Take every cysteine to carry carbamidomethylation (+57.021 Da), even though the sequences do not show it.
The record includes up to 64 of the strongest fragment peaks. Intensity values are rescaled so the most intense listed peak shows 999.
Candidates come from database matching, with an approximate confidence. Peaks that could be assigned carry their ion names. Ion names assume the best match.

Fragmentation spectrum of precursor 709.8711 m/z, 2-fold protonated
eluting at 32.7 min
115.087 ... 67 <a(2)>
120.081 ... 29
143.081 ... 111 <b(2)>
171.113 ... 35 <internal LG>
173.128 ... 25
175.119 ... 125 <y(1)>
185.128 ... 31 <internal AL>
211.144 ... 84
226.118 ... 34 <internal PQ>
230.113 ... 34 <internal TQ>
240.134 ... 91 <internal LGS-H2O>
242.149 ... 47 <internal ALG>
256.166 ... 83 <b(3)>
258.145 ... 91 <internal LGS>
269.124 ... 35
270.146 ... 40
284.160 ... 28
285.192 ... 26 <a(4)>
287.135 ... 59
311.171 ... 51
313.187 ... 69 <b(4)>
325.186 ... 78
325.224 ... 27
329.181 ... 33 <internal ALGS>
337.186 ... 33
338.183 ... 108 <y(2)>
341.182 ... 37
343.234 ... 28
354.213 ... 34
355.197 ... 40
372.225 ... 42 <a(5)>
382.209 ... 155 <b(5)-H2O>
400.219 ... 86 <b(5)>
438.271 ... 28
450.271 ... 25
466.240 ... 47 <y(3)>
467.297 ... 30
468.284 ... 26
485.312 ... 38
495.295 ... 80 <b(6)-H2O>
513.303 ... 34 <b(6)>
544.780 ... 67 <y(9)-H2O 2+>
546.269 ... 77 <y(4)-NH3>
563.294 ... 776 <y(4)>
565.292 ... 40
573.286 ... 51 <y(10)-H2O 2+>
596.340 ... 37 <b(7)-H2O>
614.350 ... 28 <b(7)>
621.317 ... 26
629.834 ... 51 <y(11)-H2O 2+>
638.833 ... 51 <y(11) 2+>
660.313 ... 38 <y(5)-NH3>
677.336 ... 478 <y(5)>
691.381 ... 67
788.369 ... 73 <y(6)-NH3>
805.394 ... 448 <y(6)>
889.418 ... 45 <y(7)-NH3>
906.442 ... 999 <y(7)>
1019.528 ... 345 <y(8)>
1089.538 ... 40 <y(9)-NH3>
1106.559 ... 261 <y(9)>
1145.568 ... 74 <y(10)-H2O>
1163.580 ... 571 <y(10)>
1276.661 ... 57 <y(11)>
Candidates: {"AALGSLTQNPQYR": "99%"}
Modifications: none | Precursor mass error: -2.6 ppm | Share of listed intensity explained: 87% | Protein match: Calpain-13 (CAPN13, Q6MZZ7) | Protein positions: 97-109 | Taxon: Homo sapiens

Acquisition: The sample derives from Homo sapiens. Fragmentation technique: HCD.